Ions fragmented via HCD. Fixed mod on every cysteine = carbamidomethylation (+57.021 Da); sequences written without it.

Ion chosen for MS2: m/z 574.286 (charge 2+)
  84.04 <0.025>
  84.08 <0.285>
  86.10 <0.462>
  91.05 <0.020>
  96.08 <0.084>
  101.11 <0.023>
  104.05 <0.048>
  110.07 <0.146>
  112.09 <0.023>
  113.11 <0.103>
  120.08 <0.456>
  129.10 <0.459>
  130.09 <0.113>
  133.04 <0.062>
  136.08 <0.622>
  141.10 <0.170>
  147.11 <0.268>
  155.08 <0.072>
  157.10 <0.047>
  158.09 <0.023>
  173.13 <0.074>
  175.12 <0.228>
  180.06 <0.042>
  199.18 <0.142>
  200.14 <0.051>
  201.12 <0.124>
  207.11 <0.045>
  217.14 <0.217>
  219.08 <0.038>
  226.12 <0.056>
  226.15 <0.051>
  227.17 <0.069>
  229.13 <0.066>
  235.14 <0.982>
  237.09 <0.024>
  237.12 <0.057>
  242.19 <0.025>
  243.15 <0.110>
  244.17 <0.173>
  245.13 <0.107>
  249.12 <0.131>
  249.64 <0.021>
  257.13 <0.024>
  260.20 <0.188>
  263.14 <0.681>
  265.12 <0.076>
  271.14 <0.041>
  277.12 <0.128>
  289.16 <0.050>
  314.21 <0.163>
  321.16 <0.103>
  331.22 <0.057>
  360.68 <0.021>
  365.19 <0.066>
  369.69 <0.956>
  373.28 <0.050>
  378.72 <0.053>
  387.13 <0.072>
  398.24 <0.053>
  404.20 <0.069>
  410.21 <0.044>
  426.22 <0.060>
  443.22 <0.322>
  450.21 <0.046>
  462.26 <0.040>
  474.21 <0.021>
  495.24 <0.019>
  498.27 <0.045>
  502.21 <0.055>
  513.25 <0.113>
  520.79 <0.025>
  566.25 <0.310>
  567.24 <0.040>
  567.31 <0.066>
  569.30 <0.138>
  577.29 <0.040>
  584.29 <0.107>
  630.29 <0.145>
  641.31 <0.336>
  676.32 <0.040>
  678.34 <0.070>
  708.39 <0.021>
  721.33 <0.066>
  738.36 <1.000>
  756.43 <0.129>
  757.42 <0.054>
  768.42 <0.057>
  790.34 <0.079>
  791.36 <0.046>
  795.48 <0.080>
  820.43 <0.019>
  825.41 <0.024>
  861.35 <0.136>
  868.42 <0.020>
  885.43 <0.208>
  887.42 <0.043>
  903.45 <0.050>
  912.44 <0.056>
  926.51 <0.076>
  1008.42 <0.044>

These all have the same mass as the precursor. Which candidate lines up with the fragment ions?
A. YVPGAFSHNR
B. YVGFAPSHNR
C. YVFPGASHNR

It is C, YVFPGASHNR.

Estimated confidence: 99%
Fragment annotation: [(738.36, "y7"), (235.14, "a2"), (369.69, "y7^2"), (263.14, "b2"), (136.08, "immonium Y"), (120.08, "immonium F"), (641.31, "y6"), (443.22, "y8^2"), (175.12, "y1"), (885.43, "y8"), (110.07, "immonium H"), (513.25, "y4"), (584.29, "y5"), (245.13, "b2-H2O"), (321.16, "y6^2"), (155.08, "internal PG"), (721.33, "y7-NH3"), (426.22, "y3"), (226.12, "internal PGA"), (289.16, "y2"), (450.21, "internal PGASH"), (410.21, "b3"), (158.09, "y1-NH3"), (112.09, "immonium R-NH3"), (360.68, "y7-H2O^2"), (495.24, "y4-H2O")]